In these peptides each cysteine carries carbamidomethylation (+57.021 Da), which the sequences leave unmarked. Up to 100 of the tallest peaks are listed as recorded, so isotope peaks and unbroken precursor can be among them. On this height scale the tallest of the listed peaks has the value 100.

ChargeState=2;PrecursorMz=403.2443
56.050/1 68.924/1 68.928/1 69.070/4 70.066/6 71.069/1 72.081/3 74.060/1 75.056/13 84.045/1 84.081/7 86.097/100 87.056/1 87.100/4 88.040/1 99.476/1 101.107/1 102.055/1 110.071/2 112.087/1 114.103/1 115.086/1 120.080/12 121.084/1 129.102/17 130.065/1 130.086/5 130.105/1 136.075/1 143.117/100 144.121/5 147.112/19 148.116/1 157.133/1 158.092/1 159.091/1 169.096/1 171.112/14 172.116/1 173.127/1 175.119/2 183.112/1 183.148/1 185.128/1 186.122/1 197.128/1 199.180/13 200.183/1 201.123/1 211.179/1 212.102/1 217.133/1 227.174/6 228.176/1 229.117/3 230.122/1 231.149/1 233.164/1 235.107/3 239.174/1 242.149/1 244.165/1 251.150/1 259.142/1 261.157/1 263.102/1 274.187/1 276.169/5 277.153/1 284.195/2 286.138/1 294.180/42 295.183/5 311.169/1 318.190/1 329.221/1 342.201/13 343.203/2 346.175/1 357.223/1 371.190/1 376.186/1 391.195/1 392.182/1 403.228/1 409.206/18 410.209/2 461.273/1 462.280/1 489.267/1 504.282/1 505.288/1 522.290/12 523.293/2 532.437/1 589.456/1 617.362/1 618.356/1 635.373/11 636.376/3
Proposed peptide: GIIIDFK
Estimated confidence: 99%
Theoretical neutral mass: 804.4745 Da
Precursor mass error: -0.6 ppm
Bonds covered: 5 of 6
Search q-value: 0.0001
Residues the ladder does not order: G1-I2
Peak identities: 84.081 immonium K-NH3 | 86.097 immonium L/I | 87.100 immonium L/I isotope | 88.040 immonium D | 101.107 immonium K | 120.080 immonium F | 121.084 immonium F isotope | 129.102 y1-H2O | 130.086 y1-NH3 | 130.105 y1-H2O isotope | 143.117 a2 | 144.121 a2 isotope | 147.112 y1 | 148.116 y1 isotope | 171.112 b2 | 172.116 b2 isotope | 199.180 internal-II-CO | 200.183 internal-II-CO isotope | 201.123 internal-ID-CO | 227.174 internal-II | 228.176 internal-II isotope | 229.117 internal-ID | 230.122 internal-ID isotope | 235.107 internal-DF-CO | 263.102 internal-DF | 276.169 y2-H2O | 277.153 y2-NH3 | 284.195 b3 | 294.180 y2 | 295.183 y2 isotope | 318.190 y5 2+ | 342.201 internal-IID | 343.203 internal-IID isotope | 376.186 internal-IDF | 391.195 y3-H2O | 392.182 y3-NH3 | 409.206 y3 | 410.209 y3 isotope | 489.267 internal-IIDF | 504.282 y4-H2O | 505.288 y4-H2O isotope | 522.290 y4 | 523.293 y4 isotope | 617.362 y5-H2O | 635.373 y5 | 636.376 y5 isotope

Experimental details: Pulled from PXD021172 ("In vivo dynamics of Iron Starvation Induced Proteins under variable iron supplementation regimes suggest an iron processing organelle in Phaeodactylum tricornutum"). Origin (species): Phaeodactylum tricornutum. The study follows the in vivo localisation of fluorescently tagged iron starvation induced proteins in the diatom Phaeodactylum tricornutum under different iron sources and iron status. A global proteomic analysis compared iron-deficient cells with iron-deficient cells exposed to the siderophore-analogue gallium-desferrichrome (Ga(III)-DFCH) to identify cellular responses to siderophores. Sample conditions: material: cells. Protease for the digest: trypsin. The spectra were recorded on Q Exactive Plus.